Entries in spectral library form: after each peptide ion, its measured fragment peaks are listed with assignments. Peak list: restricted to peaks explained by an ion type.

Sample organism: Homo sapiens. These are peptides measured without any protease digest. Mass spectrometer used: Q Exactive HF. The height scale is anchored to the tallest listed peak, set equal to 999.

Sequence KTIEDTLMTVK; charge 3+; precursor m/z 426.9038
* 101.108, 150 = a1
* 102.055, 246 = E immonium
* 104.053, 390 = M immonium
* 129.102, 999 = y1-H2O
* 130.086, 503 = y1-NH3
* 147.112, 758 = y1
* 246.180, 351 = y2
* 347.228, 621 = y3
* 460.256, 183 = y4-H2O
* 478.269, 814 = y4
* 587.298, 234 = b5
* 591.349, 206 = y5
* 670.337, 262 = b6-H2O
Match confidence: 99%

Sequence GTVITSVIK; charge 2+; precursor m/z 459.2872
* 72.081, 999 = V immonium
* 74.060, 80 = T immonium
* 84.081, 85 = K-NH3 immonium
* 86.097, 395 = L/I immonium
* 129.102, 117 = y1-H2O
* 130.086, 70 = y1-NH3
* 131.081, 214 = a2
* 141.065, 70 = b2-H2O
* 147.112, 160 = y1
* 159.076, 173 = b2
* 240.133, 219 = b3-H2O
* 260.195, 172 = y2
* 270.144, 99 = internal TSV-H2O
* 288.154, 104 = internal TSV
* 401.238, 83 = internal VITS
* 446.296, 75 = y4
* 547.342, 294 = y5
* 660.426, 247 = y6
* 759.495, 83 = y7
Match confidence: 99%